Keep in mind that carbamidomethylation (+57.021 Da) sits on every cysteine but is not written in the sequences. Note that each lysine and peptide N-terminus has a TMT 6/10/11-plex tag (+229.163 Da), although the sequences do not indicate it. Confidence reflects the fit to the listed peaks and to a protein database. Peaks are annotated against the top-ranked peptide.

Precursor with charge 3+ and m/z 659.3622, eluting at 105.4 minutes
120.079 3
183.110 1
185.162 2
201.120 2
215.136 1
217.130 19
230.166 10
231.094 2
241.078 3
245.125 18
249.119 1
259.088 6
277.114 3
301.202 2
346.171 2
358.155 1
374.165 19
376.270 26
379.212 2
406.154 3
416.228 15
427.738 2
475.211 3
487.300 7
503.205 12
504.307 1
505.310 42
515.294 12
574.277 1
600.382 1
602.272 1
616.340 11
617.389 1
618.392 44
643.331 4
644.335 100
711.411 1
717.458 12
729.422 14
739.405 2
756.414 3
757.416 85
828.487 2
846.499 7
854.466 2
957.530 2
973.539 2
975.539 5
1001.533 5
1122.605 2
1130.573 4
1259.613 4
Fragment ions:
376.270,y1 +K
505.310,y2 +E
618.392,y3 +L
717.458,y4 +V
846.499,y5 +E
975.539,y6 +E
1122.605,y7 +F
301.202,b1 +A
416.228,b2 +D
515.294,b3 +V
644.335,b4 +E
757.416,b5 +I
854.466,b6 +P
1001.533,b7 +F
1130.573,b8 +E
1259.613,b9 +E
600.382,y3-H2O
828.487,y5-H2O
957.530,y6-H2O
739.405,b5-H2O
487.300,a3
616.340,a4
729.422,a5
973.539,a7
217.130,internal-PF-CO
231.094,internal-EE-CO
241.078,internal-EE-H2O
245.125,internal-PF
249.119,internal-FE-CO
259.088,internal-EE
277.114,internal-FE
358.155,internal-EEV
374.165,internal-PFE
406.154,internal-FEE
503.205,internal-PFEE
602.272,internal-PFEEV
120.079,immonium F
230.166,tag ion
Likeliest peptide: ADVEIPFEEVLEK (very strong, 99%)
PTMs: only the fixed ones | Elemental formula: C85[13C]8H148N16[15N]2O28 | Calculated mass: 1975.0920 Da | Mass error: -13.7 ppm | Matched intensity: 95% | Bonds covered: 12 of 12 | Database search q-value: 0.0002 | From protein: Wolframin (Wfs1, P56695) | Location: 83-95 | Order taken from the database: none

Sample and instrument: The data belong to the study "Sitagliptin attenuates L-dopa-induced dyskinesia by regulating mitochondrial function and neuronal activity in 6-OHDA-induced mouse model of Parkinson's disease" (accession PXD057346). Material from Mus musculus was analysed. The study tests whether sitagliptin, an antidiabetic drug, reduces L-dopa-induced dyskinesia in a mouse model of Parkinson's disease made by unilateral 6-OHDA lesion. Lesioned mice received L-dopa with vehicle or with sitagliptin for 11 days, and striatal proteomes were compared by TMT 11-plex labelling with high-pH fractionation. The digesting enzyme was trypsin. Acquisition: HCD on Orbitrap Exploris 240.